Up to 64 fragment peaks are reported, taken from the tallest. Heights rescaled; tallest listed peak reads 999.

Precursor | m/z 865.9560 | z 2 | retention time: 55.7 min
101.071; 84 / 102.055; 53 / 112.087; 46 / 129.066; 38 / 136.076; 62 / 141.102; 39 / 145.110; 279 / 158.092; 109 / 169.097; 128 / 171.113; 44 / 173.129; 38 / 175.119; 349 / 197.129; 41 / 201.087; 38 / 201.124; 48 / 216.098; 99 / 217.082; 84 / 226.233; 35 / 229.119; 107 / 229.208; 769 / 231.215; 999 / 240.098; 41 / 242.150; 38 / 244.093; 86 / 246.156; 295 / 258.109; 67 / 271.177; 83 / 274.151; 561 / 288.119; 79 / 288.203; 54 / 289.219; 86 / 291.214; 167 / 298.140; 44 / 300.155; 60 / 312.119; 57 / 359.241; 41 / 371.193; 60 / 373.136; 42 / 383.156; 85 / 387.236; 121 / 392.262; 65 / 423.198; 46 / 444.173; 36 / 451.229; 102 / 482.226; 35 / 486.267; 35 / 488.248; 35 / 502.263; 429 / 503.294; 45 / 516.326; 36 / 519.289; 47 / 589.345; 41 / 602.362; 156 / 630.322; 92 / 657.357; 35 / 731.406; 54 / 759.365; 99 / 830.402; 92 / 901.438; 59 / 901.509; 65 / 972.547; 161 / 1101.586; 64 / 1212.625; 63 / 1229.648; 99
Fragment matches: y_1 175.119 | y_2 288.203 | y_4 503.294 | y_5 602.362 | y_6 731.406 | y_8 901.509 | y_9 972.547 | y_10 1101.586 | y_11 1229.648 | b_1 274.151 | b_2 387.236 | b_3 502.263 | b_4 630.322 | b_5 759.365 | b_6 830.402 | b_7 901.438 | y_1-NH3 158.092 | y_2-NH3 271.177 | y_4-NH3 486.267 | y_11-NH3 1212.625 | a_1 246.156 | a_2 359.241 | int. AV 171.113 | int. EA 201.087 | int. ID-CO 201.124 | int. SQ 216.098 | int. ID 229.119 | int. QE-H2O 240.098 | int. QL 242.150 | int. DQ 244.093 | int. QE 258.109 | int. AVE 300.155 | int. EAAV 371.193 | int. DQE 373.136 | int. DQEA 444.173 | imm Q 101.071 | imm E 102.055 | imm R-NH3 112.087 | cleaved tag 145.110
Likeliest peptide: [+144.1021]-EIDQEAAVEVSQLR
Confidence: almost certain
PTMs: an iTRAQ 4-plex tag on the N-terminus | Precursor error: +0.4 ppm | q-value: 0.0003 | Taxon: Mus musculus | Neutral mass: 1729.897 Da

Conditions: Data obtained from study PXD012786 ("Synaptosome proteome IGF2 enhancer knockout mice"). The sample is from Mus musculus. Experimental condition: strain: 129S1 background; material: striatal synaptosomes; itraq channels: wild type and Igf2 enhancer knockout striatum pools. Protease for the digest: trypsin. Spectrometer: Q Exactive.